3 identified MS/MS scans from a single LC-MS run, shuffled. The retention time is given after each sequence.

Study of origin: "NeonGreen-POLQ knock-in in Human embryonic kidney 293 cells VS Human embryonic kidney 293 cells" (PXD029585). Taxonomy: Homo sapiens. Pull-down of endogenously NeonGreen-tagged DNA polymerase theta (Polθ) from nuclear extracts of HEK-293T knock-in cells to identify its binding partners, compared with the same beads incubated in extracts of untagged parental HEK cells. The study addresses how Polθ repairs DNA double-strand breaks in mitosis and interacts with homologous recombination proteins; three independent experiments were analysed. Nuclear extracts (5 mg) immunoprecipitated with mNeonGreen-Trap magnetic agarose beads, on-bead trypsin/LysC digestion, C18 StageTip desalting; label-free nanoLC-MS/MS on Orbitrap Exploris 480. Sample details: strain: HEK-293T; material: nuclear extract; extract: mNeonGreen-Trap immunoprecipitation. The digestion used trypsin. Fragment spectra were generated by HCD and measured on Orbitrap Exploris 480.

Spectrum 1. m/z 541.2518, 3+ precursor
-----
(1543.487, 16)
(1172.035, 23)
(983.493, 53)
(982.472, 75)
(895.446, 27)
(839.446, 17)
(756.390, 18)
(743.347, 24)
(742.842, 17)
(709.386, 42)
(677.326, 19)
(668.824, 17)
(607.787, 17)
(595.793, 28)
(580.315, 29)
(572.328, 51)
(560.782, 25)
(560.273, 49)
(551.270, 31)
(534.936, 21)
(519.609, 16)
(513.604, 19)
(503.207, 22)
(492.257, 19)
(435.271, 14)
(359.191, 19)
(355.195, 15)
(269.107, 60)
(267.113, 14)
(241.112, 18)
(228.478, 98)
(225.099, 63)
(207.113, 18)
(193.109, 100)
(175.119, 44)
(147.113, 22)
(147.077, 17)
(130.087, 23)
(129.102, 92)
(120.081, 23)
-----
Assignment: HMYAHSGEHHLFR, probability 99%
Interpreted peaks:
-----
(1543.487, 16) (?)
(1172.035, 23) (?)
(983.493, 53) (?)
(982.472, 75) (y8)
(895.446, 27) (y7)
(839.446, 17) (?)
(756.390, 18) (?)
(743.347, 24) (y12++ isotope)
(742.842, 17) (y12++)
(709.386, 42) (y5)
(677.326, 19) (y11++)
(668.824, 17) (y11-NH3++)
(607.787, 17) (?)
(595.793, 28) (y10++)
(580.315, 29) (?)
(572.328, 51) (y4)
(560.782, 25) (?)
(560.273, 49) (y9++)
(551.270, 31) (y9-H2O++)
(534.936, 21) (?)
(519.609, 16) (?)
(513.604, 19) (?)
(503.207, 22) (b4)
(492.257, 19) (?)
(435.271, 14) (y3)
(359.191, 19) (?)
(355.195, 15) (y5++)
(269.107, 60) (b2)
(267.113, 14) (?)
(241.112, 18) (a2)
(228.478, 98) (?)
(225.099, 63) (internal HS)
(207.113, 18) (?)
(193.109, 100) (?)
(175.119, 44) (y1)
(147.113, 22) (?)
(147.077, 17) (?)
(130.087, 23) (?)
(129.102, 92) (?)
(120.081, 23) (immonium F)
-----
Retention time: 21.9 min

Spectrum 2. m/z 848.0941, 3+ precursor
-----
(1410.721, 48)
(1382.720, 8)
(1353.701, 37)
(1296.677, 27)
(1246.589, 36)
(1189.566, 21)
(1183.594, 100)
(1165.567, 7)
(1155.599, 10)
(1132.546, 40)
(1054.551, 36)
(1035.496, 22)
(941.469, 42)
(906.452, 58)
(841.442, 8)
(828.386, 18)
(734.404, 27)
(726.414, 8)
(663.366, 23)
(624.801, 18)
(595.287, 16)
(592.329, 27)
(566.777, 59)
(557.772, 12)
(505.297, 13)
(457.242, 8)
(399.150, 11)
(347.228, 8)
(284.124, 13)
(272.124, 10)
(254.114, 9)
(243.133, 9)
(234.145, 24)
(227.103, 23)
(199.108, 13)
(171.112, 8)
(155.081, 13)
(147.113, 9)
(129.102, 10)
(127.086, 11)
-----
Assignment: [Acetyl]-ATGADVRDILELGGPEGDAASGTISK, probability 99%
Interpreted peaks:
-----
(1410.721, 48) (b14)
(1382.720, 8) (a14)
(1353.701, 37) (b13)
(1296.677, 27) (b12)
(1246.589, 36) (y14)
(1189.566, 21) (y13)
(1183.594, 100) (b11)
(1165.567, 7) (?)
(1155.599, 10) (a11)
(1132.546, 40) (y12)
(1054.551, 36) (b10)
(1035.496, 22) (y11)
(941.469, 42) (b9)
(906.452, 58) (y10)
(841.442, 8) (?)
(828.386, 18) (b8)
(734.404, 27) (y8)
(726.414, 8) (?)
(663.366, 23) (y7)
(624.801, 18) (?)
(595.287, 16) (y13++)
(592.329, 27) (y6)
(566.777, 59) (y12++)
(557.772, 12) (y12-H2O++)
(505.297, 13) (y5)
(457.242, 8) (?)
(399.150, 11) (internal PEGD)
(347.228, 8) (y3)
(284.124, 13) (internal GPE)
(272.124, 10) (b3)
(254.114, 9) (b3-H2O)
(243.133, 9) (internal LE)
(234.145, 24) (y2)
(227.103, 23) (internal PE)
(199.108, 13) (internal PE-CO)
(171.112, 8) (internal LG)
(155.081, 13) (internal GP)
(147.113, 9) (y1)
(129.102, 10) (y1-H2O)
(127.086, 11) (internal GP-CO)
-----
Retention time: 83.6 min

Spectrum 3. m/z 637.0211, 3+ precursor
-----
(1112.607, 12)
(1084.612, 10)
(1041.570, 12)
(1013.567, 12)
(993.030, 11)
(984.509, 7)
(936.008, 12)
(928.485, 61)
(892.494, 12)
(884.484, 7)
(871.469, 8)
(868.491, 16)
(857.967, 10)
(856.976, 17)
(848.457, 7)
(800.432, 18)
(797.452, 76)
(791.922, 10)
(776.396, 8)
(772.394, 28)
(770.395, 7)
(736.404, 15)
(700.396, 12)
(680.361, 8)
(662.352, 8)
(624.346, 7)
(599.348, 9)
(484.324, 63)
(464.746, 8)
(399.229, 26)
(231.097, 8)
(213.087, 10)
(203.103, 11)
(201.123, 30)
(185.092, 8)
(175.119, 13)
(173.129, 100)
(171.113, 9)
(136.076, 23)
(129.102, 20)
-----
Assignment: LRQTSGEVGLAPTDPVLR, probability 99%
Interpreted peaks:
-----
(1112.607, 12) (b11)
(1084.612, 10) (a11)
(1041.570, 12) (b10)
(1013.567, 12) (?)
(993.030, 11) (?)
(984.509, 7) (?)
(936.008, 12) (?)
(928.485, 61) (b9)
(892.494, 12) (?)
(884.484, 7) (?)
(871.469, 8) (b8)
(868.491, 16) (y8)
(857.967, 10) (?)
(856.976, 17) (?)
(848.457, 7) (?)
(800.432, 18) (?)
(797.452, 76) (y7)
(791.922, 10) (?)
(776.396, 8) (?)
(772.394, 28) (b7)
(770.395, 7) (?)
(736.404, 15) (?)
(700.396, 12) (y6)
(680.361, 8) (?)
(662.352, 8) (?)
(624.346, 7) (?)
(599.348, 9) (y5)
(484.324, 63) (y4)
(464.746, 8) (b9++)
(399.229, 26) (y7++)
(231.097, 8) (?)
(213.087, 10) (internal DP)
(203.103, 11) (?)
(201.123, 30) (?)
(185.092, 8) (internal DP-CO)
(175.119, 13) (y1)
(173.129, 100) (?)
(171.113, 9) (internal GL)
(136.076, 23) (?)
(129.102, 20) (?)
-----
Retention time: 49.6 min